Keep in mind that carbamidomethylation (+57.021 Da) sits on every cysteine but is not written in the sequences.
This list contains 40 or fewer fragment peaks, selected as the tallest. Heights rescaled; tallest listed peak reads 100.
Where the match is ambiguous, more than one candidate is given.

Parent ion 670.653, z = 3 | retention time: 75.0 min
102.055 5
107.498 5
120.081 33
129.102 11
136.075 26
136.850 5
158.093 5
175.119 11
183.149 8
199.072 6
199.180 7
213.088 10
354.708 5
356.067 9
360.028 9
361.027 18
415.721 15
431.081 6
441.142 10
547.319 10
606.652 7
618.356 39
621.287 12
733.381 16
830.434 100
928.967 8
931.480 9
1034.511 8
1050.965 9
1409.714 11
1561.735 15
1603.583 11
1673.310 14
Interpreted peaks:
m/z 175.119: y1 +R
m/z 547.319: y5
m/z 618.356: y6 +A
m/z 733.381: y7 +D
m/z 830.434: y8 +P
m/z 415.721: y8++
m/z 931.480: y9 +T
m/z 158.093: y1-NH3
m/z 102.055: a1
m/z 213.088: int. PD
m/z 120.081: imm. F
Call: EMSEIAGFDVTPDAGTTLR (90%)
Calculated monoisotopic mass: 2008.9412 Da; Bond coverage: 6 of 18; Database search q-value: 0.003; Source protein: Dynein heavy chain at 62B (Dhc62B, Q7KVA7); Measured neutral mass: 2008.937 Da; Order taken from the database: E1-V10, G15-L18

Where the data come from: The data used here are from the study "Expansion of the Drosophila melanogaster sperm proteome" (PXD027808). This one is from Drosophila melanogaster. The sample: strain: w1118; material: sperm from seminal vesicles; time: 7 days old; medium: cornmeal medium. Digestion protease: trypsin. Instrument for these spectra: Q Exactive.